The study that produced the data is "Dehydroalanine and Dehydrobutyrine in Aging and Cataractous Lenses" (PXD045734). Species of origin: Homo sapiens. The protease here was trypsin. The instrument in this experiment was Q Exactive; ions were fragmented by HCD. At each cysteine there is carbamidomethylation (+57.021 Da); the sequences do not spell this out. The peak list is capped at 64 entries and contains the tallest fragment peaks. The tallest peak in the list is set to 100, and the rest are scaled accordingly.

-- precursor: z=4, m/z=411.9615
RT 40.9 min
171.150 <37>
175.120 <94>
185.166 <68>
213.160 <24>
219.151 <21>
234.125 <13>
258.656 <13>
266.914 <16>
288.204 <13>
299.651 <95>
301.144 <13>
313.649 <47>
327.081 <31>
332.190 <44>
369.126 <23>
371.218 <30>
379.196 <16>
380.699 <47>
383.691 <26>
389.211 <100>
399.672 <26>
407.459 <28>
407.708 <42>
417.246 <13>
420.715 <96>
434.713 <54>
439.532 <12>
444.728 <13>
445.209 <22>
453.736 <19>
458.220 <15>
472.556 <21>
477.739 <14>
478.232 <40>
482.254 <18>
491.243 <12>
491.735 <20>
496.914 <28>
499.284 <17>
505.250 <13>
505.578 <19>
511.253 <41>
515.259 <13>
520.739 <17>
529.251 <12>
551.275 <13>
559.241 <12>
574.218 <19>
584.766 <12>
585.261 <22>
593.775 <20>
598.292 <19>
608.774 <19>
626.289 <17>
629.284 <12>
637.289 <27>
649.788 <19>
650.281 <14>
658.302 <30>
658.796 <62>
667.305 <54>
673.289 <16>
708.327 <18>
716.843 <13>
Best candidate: LVVFELENFQGRR with a calcium ion in place of two protons (+37.947 Da); the site is not settled (90%)
Fragment ions: 175.120 y1, 185.166 a2, 213.160 b2, 258.656 y4++, 332.190 y5++, 371.218 y3-NH3, 380.699 y6-NH3++, 383.691 y12++++, 389.211 y6++, 407.459 prec-H2O++++, 407.708 prec-NH3++++, 444.728 y7-H2O++, 445.209 y10+++, 453.736 y7++, 478.232 y11+++, 499.284 y4-NH3, 511.253 y12+++, 584.766 y9-H2O++, 585.261 y9-NH3++, 593.775 y9++, 598.292 a5, 626.289 b5, 658.302 y10-H2O++, 658.796 y10-NH3++, 667.305 y10++, 708.327 y11-NH3++, 716.843 y11++